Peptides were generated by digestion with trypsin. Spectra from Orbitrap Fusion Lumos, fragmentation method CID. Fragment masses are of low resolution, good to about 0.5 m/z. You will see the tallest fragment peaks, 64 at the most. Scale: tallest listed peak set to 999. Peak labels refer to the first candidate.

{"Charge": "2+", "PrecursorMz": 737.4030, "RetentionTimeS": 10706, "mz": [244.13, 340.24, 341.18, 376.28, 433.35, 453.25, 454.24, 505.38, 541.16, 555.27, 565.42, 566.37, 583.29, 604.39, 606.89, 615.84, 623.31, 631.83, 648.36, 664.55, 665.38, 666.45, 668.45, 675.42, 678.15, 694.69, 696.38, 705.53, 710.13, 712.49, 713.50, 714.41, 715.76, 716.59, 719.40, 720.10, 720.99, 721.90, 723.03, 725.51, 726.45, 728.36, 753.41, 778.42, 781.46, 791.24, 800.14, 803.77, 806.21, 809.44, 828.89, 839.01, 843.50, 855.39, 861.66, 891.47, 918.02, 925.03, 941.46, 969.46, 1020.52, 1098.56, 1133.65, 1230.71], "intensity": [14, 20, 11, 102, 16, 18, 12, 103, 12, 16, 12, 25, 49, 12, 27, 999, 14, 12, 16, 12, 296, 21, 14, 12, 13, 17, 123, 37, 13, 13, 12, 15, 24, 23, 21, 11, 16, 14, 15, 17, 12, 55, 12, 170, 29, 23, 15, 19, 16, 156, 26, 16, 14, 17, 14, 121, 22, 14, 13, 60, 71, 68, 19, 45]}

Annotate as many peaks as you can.
376.28 -> y1; 505.38 -> y2; 583.29 -> b5; 606.89 -> y8-18^2+; 615.84 -> y8^2+; 665.38 -> y3; 666.45 -> y3 isotope; 696.38 -> b6; 728.36 -> parent-18^2+; 778.42 -> y4; 781.46 -> a7; 809.44 -> b7; 891.47 -> y5; 969.46 -> b8; 1020.52 -> y6; 1098.56 -> b9; 1230.71 -> y8

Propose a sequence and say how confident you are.
GWPLELLC[Carbamidomethyl]EK[TMT6plex] (strong, 90%) or GWPLELIC[Carbamidomethyl]EK[TMT6plex] (very weak, 10%)

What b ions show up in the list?
b5, b6, b7, b8 and b9.

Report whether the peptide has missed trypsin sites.
Missed sites: 0.